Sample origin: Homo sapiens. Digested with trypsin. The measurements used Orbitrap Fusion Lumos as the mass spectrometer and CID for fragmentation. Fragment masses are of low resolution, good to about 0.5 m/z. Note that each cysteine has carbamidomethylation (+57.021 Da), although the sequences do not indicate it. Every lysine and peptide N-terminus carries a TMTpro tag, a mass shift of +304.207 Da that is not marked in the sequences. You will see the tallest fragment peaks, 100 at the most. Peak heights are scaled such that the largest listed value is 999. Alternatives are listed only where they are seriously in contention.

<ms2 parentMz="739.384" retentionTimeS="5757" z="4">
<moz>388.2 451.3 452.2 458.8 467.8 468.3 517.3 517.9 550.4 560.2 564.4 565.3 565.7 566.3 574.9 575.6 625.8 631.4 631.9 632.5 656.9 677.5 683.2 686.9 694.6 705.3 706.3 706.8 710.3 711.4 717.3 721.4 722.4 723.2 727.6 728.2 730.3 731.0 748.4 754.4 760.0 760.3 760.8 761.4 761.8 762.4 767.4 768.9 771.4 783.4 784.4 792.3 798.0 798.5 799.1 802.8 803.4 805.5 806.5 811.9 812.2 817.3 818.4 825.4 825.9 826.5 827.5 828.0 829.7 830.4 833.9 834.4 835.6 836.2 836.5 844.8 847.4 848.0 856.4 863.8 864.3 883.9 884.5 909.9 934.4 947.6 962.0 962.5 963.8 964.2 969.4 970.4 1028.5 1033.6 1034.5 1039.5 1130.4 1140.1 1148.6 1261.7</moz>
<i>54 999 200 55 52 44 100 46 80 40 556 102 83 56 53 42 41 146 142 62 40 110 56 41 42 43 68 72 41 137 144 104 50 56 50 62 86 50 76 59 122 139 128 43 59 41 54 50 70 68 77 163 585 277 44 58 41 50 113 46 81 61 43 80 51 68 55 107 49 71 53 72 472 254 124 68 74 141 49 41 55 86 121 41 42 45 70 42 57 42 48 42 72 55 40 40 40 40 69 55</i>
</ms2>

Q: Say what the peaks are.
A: {"451.3": "y(1) +K", "564.4": "y(2) +L", "677.5": "y(3) +I", "806.5": "y(4) +E", "748.4": "b(5)", "934.4": "b(6) +W", "1033.6": "b(7) +V", "517.3": "b(7)++", "1148.6": "b(8) +D", "1261.7": "b(9) +I", "631.4": "b(9)++", "711.4": "b(10)++ +C", "825.4": "b(12)++ +NN", "730.3": "b(5)-H2O", "452.2": "y(1) iso1", "565.3": "y(2) iso1", "1034.5": "b(7) iso1"}

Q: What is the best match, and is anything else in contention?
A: GVEGTWVDICNNPAMEAEILK
ID confidence: very high
Also possible: n/a

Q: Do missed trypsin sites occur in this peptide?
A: None were missed.

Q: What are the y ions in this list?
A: y1, y2, y3 and y4.

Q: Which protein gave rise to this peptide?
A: Long-chain-fatty-acid--CoA ligase 4 (ACSL4, O60488), residues 631 to 651.

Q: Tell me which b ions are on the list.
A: b5, b6, b7, b8, b9, b10 and b12.